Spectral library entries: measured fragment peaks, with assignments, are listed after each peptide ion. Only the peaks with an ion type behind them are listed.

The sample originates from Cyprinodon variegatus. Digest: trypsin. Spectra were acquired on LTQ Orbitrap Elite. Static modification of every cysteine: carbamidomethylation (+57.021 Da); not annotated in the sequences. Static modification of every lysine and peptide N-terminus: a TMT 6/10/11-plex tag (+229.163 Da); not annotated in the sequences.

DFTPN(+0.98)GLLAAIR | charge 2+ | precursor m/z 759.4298
120.081 [6.5] F immonium, 157.134 [7.4] internal LA-CO, 158.093 [11.3] y1-NH3, 175.119 [39.7] y1, 185.129 [7.5] internal LA, 213.087 [11.0] internal PN(+0.98), 230.170 [20.8] intact tag, 256.166 [5.4] internal LAA, 270.108 [17.3] internal PN(+0.98)G, 271.177 [5.7] y2-NH3
284.197 [9.7] internal GLL, 288.204 [6.9] y2, 345.197 [47.1] b1, 359.241 [6.4] y3, 383.194 [10.4] internal PN(+0.98)GL, 413.250 [6.2] y4-NH3, 464.271 [18.7] a2, 492.266 [19.7] b2, 496.276 [8.3] internal PN(+0.98)GLL, 565.319 [11.7] a3
567.317 [5.5] internal PN(+0.98)GLLA, 593.313 [47.4] b3, 713.467 [100.0] y7, 805.393 [13.8] b5, 828.490 [5.1] y8, 862.414 [60.7] b6, 908.514 [6.2] y9-NH3, 925.546 [41.5] y9, 947.501 [7.8] a7, 957.485 [5.7] b7-H2O
975.497 [43.8] b7, 1026.591 [9.5] y10, 1173.659 [16.0] y11
ID confidence: high, 99%